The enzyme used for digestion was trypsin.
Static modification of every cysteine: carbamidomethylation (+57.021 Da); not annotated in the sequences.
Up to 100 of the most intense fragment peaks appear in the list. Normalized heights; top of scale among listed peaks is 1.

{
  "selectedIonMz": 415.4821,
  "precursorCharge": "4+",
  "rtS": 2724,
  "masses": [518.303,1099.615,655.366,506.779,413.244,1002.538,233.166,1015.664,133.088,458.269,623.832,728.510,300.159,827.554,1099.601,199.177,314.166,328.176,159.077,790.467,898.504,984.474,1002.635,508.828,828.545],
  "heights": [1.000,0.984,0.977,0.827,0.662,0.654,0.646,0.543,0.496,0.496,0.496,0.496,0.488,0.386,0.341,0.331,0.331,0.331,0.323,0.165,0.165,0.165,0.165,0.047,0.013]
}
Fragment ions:
mz,ion
518.30,y4
655.37,y5
328.18,y5²⁺
458.27,y7²⁺
1002.54,y8
1099.60,y9
623.83,y10²⁺
300.16,b3
413.24,b4
898.50,y7-NH3
159.08,a2
Plausible peptides:
- DAILFPSFIHSQKR | 70%
- DALLFPSFIHSQKR | 25%
The I/L forms fit the peaks equally well.
Observed mass: 1657.899 Da